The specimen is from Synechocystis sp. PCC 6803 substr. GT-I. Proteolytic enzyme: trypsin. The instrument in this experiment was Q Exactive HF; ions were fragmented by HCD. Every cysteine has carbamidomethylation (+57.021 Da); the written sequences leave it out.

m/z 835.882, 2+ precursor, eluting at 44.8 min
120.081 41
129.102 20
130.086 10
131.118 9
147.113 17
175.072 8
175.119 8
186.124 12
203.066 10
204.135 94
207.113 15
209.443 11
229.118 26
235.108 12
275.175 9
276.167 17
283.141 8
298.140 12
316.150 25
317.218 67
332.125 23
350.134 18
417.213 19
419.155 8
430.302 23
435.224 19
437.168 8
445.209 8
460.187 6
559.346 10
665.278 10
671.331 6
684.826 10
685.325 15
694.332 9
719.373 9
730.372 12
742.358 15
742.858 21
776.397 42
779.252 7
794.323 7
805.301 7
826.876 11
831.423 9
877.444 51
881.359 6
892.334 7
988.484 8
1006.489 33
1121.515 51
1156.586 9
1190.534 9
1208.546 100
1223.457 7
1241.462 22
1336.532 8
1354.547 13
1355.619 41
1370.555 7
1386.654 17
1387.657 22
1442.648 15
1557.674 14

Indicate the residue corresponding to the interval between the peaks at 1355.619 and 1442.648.
The difference is 87.029, which corresponds to serine (S), residue mass 87.032.

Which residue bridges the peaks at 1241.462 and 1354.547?
The gap equals 113.085 and corresponds to leucine or isoleucine (L/I), which has a residue mass of 113.084.

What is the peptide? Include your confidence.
{"LN(deam)SFSDETGCEILGK": 0.98}

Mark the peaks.
y1 +K at 147.113, y2 +G at 204.135, y3 +L at 317.218, y4 +I at 430.302, y5 +E at 559.346, y6 +C at 719.373, y7 +G at 776.397, y8 +T at 877.444, y9 +E at 1006.489, y10 +D at 1121.515, y11 +S at 1208.546, y12 +F at 1355.619, y13 +S at 1442.648, y14 +N(deam) at 1557.674, b2 +LN(deam) at 229.118, b3 +S at 316.150, b6 +FSD at 665.278, b7 +E at 794.323, b11 at 1241.462, b12 +I at 1354.547, y1-H2O at 129.102, y1-NH3 at 130.086, y2-H2O at 186.124, y9-H2O at 988.484, y11-H2O at 1190.534, b3-H2O at 298.140, b4-H2O at 445.209, b11-H2O at 1223.457, b12-H2O at 1336.532, p-H2O++ at 826.876, internal N(deam)S-CO at 175.072, internal N(deam)S at 203.066, internal SF-CO at 207.113, internal SF at 235.108, internal N(deam)SF-H2O at 332.125, internal N(deam)SF at 350.134, internal N(deam)SFS at 437.168, internal GCEI at 460.187, imm. F at 120.081

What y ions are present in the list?
y1, y2, y3, y4, y5, y6, y7, y8, y9, y10, y11, y12, y13 and y14.

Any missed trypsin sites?
Missed cleavages: none.

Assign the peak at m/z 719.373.
The peak at m/z 719.373 is the ion y6, which here means the last 6 residues (CEILGK), charge 1+.

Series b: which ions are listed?
b2, b3, b6, b7, b11 and b12.